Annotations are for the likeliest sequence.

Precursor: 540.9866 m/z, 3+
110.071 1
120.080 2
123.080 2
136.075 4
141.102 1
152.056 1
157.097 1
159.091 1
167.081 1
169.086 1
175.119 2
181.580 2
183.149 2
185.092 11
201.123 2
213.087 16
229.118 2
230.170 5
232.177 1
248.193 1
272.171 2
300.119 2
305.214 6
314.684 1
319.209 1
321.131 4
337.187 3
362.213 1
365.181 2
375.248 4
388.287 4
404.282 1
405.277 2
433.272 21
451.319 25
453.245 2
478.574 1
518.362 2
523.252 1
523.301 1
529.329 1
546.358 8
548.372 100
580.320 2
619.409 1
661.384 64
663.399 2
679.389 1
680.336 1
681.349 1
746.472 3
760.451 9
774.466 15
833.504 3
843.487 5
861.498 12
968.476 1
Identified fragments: 451.32 y(1); 548.37 y(2); 663.40 y(3); 760.45 y(4); 433.27 b(1); 546.36 b(2); 661.38 b(3); 774.47 b(4); 861.50 b(5); 529.33 b(2)-NH3; 843.49 b(5)-H2O; 405.28 a(1); 518.36 a(2); 746.47 a(4); 833.50 a(5); 157.10 SP-CO internal; 167.08 SP-H2O internal; 185.09 SP internal; 201.12 LS internal; 213.09 PD internal; 229.12 LD internal; 300.12 SPD internal; 305.21 cleaved tag
Sequence: (tmtpro)-QLDLSPDPK(tmtpro)
Certainty: almost certain
Precursor mass error: +0.0 ppm
Matched intensity: 83%
Bond coverage: 8 of 8
Protein match: Collagen alpha-3(VI) chain (Col6a3, E9PWQ3)
Residues: 2645-2653

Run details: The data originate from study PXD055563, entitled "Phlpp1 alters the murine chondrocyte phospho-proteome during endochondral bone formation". The sample was prepared from Mus musculus. Conditions of this sample: material: chondrocytes; extract: phosphopeptide enriched (Fe-NTA); fraction: 03. enzyme=trypsin. Instrument: Orbitrap Fusion Lumos.